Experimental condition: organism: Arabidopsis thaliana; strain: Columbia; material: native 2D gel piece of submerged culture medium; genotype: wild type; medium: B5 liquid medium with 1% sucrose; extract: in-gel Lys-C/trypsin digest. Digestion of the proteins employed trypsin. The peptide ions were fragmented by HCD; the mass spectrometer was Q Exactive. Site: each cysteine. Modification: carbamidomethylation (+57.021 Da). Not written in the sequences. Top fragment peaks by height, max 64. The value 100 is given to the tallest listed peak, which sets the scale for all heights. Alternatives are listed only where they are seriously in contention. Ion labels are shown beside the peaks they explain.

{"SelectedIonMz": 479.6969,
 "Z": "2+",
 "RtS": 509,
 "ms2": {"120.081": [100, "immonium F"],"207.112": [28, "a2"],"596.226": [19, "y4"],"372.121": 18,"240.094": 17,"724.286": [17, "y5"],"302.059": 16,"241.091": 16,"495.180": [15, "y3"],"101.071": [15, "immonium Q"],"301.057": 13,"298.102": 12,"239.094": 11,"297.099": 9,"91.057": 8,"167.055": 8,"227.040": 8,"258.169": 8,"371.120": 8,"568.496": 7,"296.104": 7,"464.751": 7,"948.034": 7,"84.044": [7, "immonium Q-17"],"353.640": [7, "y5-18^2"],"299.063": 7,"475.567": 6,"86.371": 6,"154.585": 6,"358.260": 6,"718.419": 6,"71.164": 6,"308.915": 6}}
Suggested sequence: FSQTCCR
Posterior probability: 95%
Close rivals: none
Mods: only the fixed ones | Elemental formula: C37H59N13O13S2 | Mass error: -0.4 ppm | Share of listed intensity explained: 47% | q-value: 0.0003 | Observed mass: 957.379 Da | Order not fixed by the main ion series: F1-S2, C5-R7